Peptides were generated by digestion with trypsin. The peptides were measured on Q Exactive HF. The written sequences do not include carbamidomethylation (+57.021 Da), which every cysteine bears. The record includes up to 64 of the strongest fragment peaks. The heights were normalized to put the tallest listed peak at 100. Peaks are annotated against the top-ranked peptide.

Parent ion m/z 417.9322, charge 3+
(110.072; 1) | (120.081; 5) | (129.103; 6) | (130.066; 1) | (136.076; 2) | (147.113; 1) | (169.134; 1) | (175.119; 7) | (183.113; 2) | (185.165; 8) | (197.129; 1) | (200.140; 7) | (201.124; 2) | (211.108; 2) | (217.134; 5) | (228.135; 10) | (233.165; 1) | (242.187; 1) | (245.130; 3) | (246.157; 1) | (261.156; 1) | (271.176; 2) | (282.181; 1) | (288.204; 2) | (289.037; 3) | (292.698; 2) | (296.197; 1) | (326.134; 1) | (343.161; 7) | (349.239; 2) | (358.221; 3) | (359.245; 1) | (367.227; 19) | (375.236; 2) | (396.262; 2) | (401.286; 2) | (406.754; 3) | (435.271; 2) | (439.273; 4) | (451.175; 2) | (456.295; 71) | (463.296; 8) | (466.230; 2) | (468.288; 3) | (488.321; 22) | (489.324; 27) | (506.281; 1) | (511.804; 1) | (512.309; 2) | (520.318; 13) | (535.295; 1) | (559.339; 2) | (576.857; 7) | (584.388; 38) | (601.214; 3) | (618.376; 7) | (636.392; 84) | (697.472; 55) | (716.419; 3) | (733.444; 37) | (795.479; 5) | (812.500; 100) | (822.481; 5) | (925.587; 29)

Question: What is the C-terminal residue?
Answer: R, arginine.

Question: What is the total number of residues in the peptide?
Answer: 11 residues long.

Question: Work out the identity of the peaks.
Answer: 175.119 [y1], 246.157 [y2], 359.245 [y3], 456.295 [y4], 584.388 [y5], 292.698 [y5(2+)], 697.472 [y6], 349.239 [y6(2+)], 812.500 [y7], 406.754 [y7(2+)], 925.587 [y8], 463.296 [y8(2+)], 520.318 [y9(2+)], 576.857 [y10(2+)], 795.479 [y7-17], 511.804 [y9-17(2+)], 185.165 [a2], 200.140 [internal LN-28], 228.135 [internal LN], 242.187 [internal IK], 282.181 [internal PLA], 343.161 [internal NLD], 512.309 [y9-17(2+)+i]

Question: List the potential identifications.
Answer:
1) VLNLDIKPLAR (99%)